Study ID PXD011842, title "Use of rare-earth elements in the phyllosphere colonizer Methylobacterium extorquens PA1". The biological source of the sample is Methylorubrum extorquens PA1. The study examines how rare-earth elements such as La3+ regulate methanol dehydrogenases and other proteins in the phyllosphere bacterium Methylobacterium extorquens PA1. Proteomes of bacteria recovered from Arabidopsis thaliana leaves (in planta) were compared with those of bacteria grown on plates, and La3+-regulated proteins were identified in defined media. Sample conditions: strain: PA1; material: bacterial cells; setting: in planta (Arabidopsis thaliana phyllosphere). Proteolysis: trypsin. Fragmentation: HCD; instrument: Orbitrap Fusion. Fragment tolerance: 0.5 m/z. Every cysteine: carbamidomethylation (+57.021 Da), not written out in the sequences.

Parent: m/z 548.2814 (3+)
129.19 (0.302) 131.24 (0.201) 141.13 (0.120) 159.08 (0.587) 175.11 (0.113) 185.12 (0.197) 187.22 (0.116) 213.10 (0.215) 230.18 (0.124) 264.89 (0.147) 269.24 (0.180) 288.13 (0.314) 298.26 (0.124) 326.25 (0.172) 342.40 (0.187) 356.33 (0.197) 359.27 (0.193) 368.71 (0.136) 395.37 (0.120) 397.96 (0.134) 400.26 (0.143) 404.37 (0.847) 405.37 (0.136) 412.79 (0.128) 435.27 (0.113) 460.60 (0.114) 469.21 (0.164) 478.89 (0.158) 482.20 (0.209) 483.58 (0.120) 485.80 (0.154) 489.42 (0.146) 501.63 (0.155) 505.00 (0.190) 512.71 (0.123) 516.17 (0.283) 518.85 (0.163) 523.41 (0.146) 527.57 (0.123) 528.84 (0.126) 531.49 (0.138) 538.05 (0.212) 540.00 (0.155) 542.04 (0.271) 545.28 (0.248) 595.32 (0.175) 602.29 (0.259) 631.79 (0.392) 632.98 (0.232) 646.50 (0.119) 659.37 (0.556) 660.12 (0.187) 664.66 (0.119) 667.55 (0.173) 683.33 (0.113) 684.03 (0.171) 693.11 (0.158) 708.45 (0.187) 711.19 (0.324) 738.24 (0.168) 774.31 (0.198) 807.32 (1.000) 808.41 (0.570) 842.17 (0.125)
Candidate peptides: {"APVREGTASDGGWLAR": 0.99}
Molecular formula: C70H111N23O23 | Precursor mass error: +0.0 ppm | Explained intensity: 21% | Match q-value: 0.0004 | Neutral mass: 1641.822 Da | Order taken from the database: A1-T7, A8-S9, L14-A15
Marked peaks: [(159.08, "immonium W"), (175.11, "y1"), (356.33, "b7^2"), (359.27, "y3"), (435.27, "b9^2"), (545.28, "y4"), (602.29, "y5"), (659.37, "y6"), (683.33, "a7"), (711.19, "b7"), (774.31, "y7")]